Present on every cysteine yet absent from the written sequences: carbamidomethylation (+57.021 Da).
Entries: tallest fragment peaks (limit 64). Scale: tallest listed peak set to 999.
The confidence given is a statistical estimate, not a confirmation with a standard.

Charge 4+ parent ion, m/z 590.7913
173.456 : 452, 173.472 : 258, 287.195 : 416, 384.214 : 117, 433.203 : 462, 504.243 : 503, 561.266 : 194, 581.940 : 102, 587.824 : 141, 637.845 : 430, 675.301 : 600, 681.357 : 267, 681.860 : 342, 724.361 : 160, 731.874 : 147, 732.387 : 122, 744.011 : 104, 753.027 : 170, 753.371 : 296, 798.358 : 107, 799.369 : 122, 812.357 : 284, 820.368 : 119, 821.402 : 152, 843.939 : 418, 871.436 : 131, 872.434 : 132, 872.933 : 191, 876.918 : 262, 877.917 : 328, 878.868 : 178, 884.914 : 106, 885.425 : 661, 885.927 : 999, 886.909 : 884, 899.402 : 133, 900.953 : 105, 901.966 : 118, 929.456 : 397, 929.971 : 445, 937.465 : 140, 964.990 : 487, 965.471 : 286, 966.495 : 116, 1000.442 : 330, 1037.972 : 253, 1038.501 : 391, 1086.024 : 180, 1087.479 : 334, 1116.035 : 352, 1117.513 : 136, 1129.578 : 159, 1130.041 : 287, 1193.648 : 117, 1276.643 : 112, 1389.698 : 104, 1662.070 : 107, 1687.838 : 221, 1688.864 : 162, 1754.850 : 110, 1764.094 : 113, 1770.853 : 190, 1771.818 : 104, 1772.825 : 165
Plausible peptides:
#1 SSSPGAGGGHSTSTSTSPATTLQRK | 99%
Mods: none
Mass error: -0.1 ppm
Bond coverage: 12 of 24
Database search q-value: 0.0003
Source protein: IQ motif and Sec7 domain 2 (Iqsec2, A0A9L6KDT1)
Species: Mus musculus
Ions assigned: z(2) (287.195); c(5) (433.203); c(6) (504.243); c(7) (561.266); z(12)²⁺ (637.845); c(9) (675.301); z(13)²⁺ (681.357); z(13)²⁺ iso1 (681.860); z(14)²⁺ (731.874); z(24)³⁺ (753.027); c(10) (812.357); z(16)²⁺ (843.939); z(17)²⁺ (872.434); z(17)²⁺ iso1 (872.933); c(11) (899.402); z(18)²⁺ (900.953); z(19)²⁺ (929.456); z(20)²⁺ (964.990); c(12) (1000.442); c(23)²⁺ (1037.972); c(13) (1087.479); c(24)²⁺ (1116.035)

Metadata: The sample was sourced from Mus musculus. The sample: run type: fraction series; strain: C57BL/6; material: hippocampus; extract: synaptosome fraction; treatment: DSSO cross-linking; fraction: SCX fraction 17. Protein digestion was performed with trypsin. Setup: LTQ Orbitrap Elite, ETD.